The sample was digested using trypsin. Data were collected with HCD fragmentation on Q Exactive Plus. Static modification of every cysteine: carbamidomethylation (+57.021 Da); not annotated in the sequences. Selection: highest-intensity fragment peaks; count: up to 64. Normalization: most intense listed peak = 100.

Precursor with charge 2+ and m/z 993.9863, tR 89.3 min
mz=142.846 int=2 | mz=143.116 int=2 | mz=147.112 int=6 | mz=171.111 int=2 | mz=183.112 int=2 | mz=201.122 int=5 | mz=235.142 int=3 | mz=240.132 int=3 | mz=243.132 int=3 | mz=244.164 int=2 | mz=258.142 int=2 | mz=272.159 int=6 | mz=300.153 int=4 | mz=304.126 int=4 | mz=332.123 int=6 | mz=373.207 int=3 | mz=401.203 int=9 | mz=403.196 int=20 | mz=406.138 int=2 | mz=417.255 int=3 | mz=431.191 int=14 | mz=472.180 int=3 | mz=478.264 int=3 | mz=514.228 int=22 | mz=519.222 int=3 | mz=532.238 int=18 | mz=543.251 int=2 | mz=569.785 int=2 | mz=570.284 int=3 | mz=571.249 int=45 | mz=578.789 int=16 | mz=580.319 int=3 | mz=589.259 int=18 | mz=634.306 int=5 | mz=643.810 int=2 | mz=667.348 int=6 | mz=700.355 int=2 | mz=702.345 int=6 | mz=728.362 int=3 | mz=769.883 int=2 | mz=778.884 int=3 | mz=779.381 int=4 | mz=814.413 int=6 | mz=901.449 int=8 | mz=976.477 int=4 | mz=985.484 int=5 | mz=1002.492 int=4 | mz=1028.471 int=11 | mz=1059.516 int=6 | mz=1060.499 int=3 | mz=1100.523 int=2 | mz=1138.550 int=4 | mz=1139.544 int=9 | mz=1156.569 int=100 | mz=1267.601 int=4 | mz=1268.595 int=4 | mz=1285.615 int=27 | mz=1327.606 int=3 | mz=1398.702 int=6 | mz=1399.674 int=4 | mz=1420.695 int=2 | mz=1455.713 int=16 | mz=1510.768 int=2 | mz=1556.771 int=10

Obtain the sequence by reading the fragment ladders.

With m/z 993.9863 and charge 2+, the precursor has a neutral mass of 1985.958 Da.

The y ladder begins at 19.018 (water plus a proton) and is read from the C-terminus:
y1 147.112: +128.094 = K
y3 417.255: +270.143 = a gap that fits N + R (order open)
y4 580.319: +163.064 = Y
y5 667.348: +87.029 = S
y6 814.413: +147.065 = F
y7 901.449: +87.036 = S
y8 1002.492: +101.043 = T
y9 1059.516: +57.024 = G
y10 1156.569: +97.053 = P
y11 1285.615: +129.046 = E
y12 1398.702: +113.087 = L/I
y13 1455.713: +57.011 = G
y14 1556.771: +101.058 = T
What is left from the last y ion to MH+: 430.19 = residues not identified by this step

With a proton (1.007) as the starting point, the b ladder from the N-terminus reads:
b 332.123: +331.116 = residues not identified by this step
b 431.191: +99.068 = V
b 532.238: +101.047 = T
b 589.259: +57.021 = G
b 702.345: +113.086 = L/I

So far the sequence reads <331.116>VTGLEPGTSFSY<270.143>K, with masses in place of the unread parts. Leu and Ile weigh the same, so both are written L.

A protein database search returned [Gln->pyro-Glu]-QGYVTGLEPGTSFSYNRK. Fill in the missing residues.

331.116 = [Gln->pyro-Glu]-QGY (calculated 331.117)
270.143 = NR (calculated 270.144)
Whole peptide: calculated 1985.948 Da, measured 1985.958.

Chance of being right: 99%
Assigned peaks: y1 = 147.112; y3 = 417.255; y4 = 580.319; y5 = 667.348; y6 = 814.413; y7 = 901.449; y8 = 1002.492; y9 = 1059.516; y10 = 1156.569; y10 2+ = 578.789; y11 = 1285.615; y12 = 1398.702; y13 = 1455.713; y13 2+ = 728.362; y14 = 1556.771; y14 2+ = 778.884; b3 = 332.123; b4 = 431.191; b5 = 532.238; b6 = 589.259; b7 = 702.345; y10-H2O = 1138.550; y10-NH3 = 1139.544; y10-H2O 2+ = 569.785; y11-H2O = 1267.601; y11-NH3 = 1268.595; y11-H2O 2+ = 634.306; y14-H2O 2+ = 769.883; b5-H2O = 514.228; b6-H2O = 571.249; a3 = 304.126; a4 = 403.196; int. GL-CO = 143.116; int. GL = 171.111; int. VT-H2O = 183.112; int. VT = 201.122; int. VTG-H2O = 240.132; int. LE = 243.132; int. VTG = 258.142; int. TGL = 272.159; int. GLE = 300.153; int. TGLE = 401.203; y10-H2O 2+ isotope = 570.284; y14 2+ isotope = 779.381